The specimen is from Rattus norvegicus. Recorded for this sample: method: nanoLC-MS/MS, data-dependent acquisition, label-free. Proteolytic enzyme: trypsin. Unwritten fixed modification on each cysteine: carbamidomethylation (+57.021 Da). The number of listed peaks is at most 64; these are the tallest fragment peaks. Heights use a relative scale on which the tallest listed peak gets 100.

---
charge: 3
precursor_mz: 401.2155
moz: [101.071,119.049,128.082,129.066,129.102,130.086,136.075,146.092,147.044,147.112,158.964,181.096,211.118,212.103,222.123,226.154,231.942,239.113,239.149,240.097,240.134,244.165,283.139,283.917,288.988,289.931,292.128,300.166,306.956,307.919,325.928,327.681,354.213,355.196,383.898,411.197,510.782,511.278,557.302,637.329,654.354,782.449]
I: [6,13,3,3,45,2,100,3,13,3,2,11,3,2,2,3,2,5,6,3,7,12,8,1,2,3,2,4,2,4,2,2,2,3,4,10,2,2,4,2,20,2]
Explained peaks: 136.075 (immonium Y), 129.102 (y1-H2O), 654.354 (y6), 244.165 (y2), 411.197 (int PGQQ), 283.139 (int PGQ), 101.071 (immonium Q), 557.302 (y5), 226.154 (y2-H2O), 147.112 (y1), 355.196 (y3-NH3), 130.086 (y1-NH3), 637.329 (y6-NH3), 354.213 (y3-H2O), 292.128 (b2), 511.278 (y9-NH3 2+), 782.449 (y7), 327.681 (y6 2+)
Rank 1: YQQKPGQQPK 99%
Chemical formula: C53H84N16O16 | Error: -0.4 ppm | Intensity explained: 70% | Bond coverage: 6 of 9 | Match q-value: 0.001